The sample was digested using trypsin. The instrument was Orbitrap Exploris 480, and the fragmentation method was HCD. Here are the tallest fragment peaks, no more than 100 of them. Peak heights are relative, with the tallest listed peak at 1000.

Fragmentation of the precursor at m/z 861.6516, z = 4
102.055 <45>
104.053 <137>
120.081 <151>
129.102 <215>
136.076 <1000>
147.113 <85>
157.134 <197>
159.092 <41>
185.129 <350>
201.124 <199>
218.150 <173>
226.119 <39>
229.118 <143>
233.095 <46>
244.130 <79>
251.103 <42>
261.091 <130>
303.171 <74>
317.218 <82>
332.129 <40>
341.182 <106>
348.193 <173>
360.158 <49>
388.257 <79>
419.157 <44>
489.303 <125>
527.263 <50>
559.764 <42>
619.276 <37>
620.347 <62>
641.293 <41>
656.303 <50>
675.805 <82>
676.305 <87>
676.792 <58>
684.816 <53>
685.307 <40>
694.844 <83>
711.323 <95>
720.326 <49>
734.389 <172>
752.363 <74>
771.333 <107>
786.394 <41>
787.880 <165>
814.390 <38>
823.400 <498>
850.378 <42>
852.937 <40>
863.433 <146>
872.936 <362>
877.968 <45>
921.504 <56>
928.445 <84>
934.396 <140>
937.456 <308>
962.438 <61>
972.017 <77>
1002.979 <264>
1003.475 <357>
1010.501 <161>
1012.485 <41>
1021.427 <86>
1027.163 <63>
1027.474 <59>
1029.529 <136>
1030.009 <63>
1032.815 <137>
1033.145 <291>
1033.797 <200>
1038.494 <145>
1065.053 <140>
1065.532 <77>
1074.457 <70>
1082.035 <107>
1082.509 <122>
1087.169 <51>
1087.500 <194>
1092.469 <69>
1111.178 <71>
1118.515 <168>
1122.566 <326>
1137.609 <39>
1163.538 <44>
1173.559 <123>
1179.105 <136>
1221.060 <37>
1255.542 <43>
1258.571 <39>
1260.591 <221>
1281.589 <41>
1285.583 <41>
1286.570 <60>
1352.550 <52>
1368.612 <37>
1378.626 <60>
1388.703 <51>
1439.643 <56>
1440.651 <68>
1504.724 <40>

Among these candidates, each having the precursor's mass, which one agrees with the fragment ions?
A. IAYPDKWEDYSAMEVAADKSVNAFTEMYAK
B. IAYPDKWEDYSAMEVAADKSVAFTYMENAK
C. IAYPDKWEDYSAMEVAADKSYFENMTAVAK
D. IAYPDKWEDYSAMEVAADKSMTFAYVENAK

It's C: IAYPDKWEDYSAMEVAADKSYFENMTAVAK. Match counts for b and y ions: 31 for A, 32 for B, 38 for C and 31 for D.

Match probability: 99%
What each peak is:
- imm Y, 136.076
- y15²⁺, 823.400
- y16²⁺, 872.936
- b8, 1003.475
- b2, 185.129
- y17²⁺, 937.456
- y27³⁺ 13C, 1033.145
- y18²⁺, 1002.979
- y11, 1260.591
- y1-H2O, 129.102
- y2-NH3, 201.124
- a2, 157.134
- y2, 218.150
- b3, 348.193
- y7, 734.389
- b9, 1118.515
- y14²⁺, 787.880
- y9, 1010.501
- imm F, 120.081
- y8, 863.433
- y19²⁺, 1038.494
- internal EV, 229.118
- y27³⁺, 1032.815
- imm M, 104.053
- internal ME, 261.091
- y5, 489.303
- y10, 1173.559
- internal PDKWED, 771.333
- internal PDK, 341.182
- b12-H2O²⁺, 711.323
- b11-NH3²⁺, 676.305
- y1, 147.113
- y17-H2O²⁺, 928.445
- y12²⁺, 694.844
- y3, 317.218
- b11-H2O²⁺, 675.805
- y4, 388.257
- internal DK, 244.130
- y13²⁺, 752.363
- b12 13C, 1440.651
- y6, 620.347
- b17-NH3²⁺, 962.438
- y24²⁺, 1378.626
- b12, 1439.643
- b11²⁺, 684.816
- y28³⁺, 1087.169
- y12, 1388.703
- internal PDKWE, 656.303
- internal PDKW, 527.263
- internal MEV, 360.158
- b12²⁺, 720.326
- internal MT, 233.095
- imm E, 102.055
- internal SAME, 419.157
- y21²⁺, 1163.538
- internal YS, 251.103
- b14²⁺, 850.378
- b9²⁺, 559.764
- y23²⁺, 1285.583
- b10, 1281.589
- imm W, 159.092
- b10²⁺, 641.293
- internal AME, 332.129
- y15-H2O²⁺, 814.390
- y22²⁺, 1221.060
- b11, 1368.612